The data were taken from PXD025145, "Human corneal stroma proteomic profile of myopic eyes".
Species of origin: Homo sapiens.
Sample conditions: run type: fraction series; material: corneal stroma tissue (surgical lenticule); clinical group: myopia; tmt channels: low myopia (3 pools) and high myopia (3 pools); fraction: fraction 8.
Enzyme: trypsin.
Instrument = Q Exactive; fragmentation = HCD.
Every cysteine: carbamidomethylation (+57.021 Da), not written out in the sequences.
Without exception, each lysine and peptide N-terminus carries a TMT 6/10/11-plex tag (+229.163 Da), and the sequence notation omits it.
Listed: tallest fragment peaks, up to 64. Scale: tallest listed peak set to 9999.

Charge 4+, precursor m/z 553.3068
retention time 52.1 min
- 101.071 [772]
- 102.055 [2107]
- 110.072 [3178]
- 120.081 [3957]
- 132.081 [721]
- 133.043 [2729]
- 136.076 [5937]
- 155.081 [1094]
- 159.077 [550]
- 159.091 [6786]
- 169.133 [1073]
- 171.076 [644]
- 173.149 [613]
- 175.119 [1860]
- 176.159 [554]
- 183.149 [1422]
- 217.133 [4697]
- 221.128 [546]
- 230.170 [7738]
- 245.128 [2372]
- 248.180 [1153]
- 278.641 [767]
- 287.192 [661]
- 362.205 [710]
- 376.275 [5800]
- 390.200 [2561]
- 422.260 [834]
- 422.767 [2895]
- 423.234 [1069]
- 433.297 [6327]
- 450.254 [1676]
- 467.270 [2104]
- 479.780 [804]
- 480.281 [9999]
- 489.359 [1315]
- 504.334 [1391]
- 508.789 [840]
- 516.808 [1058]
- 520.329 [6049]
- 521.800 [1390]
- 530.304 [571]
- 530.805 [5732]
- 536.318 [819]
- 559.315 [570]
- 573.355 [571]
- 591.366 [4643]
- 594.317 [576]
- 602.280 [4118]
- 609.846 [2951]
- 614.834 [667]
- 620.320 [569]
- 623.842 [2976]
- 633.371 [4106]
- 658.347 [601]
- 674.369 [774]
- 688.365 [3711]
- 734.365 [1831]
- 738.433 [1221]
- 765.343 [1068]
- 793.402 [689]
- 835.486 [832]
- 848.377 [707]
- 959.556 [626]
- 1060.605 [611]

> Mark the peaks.
376.275 = y1 +K, 433.297 = y2 +G, 520.329 = y3 +S, 591.366 = y4 +A, 738.433 = y5 +F, 835.486 = y6 +P, 422.767 = b4^2+, 959.556 = b5 +D, 480.281 = b5^2+, 1060.605 = b6 +T, 530.805 = b6^2+, 623.842 = b7^2+ +W, 688.365 = b8^2+ +E, 573.355 = y4-18, 521.800 = b6-18^2+, 614.834 = b7-18^2+, 159.077 = int(AS), 217.133 = int(PF-28), 245.128 = int(PF), 102.055 = imm. E, 120.081 = imm. F, 159.091 = imm. W, 230.170 = intact tag

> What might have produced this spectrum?
KAADDTWEPFASGK
Match confidence: secure, 99%
Close rivals: none close

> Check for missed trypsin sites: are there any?
Total missed: 1 (after K1).